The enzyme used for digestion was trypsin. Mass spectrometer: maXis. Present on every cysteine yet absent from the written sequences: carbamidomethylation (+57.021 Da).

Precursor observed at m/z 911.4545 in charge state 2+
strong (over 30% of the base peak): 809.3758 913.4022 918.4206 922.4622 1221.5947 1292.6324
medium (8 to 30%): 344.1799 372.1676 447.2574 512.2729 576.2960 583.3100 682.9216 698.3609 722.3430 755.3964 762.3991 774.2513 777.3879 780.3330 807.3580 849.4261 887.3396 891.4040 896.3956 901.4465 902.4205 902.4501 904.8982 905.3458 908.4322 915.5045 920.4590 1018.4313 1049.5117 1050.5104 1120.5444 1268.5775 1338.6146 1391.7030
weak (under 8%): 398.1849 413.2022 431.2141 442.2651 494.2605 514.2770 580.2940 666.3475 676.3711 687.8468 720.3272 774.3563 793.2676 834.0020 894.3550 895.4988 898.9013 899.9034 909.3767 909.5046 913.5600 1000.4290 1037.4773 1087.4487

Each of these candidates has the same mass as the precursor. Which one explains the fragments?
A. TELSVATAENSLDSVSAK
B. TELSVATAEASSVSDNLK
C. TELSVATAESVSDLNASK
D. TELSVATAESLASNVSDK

B
Matched ions (b and y): 9 for A, 12 for B, 9 for C and 9 for D.

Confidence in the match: firm
Matched peaks: 344.1799 is b3 | 413.2022 is b4-H2O | 431.2141 is b4 | 512.2729 is b5-H2O | 576.2960 is y5 | 583.3100 is b6-H2O | 687.8468 is y14-NH3++ | 755.3964 is b8-H2O | 762.3991 is y7 | 849.4261 is y8 | 902.4501 is b9 | 920.4590 is y9 | 1049.5117 is y10 | 1050.5104 is y10 isotope | 1120.5444 is y11 | 1221.5947 is y12 | 1292.6324 is y13 | 1391.7030 is y14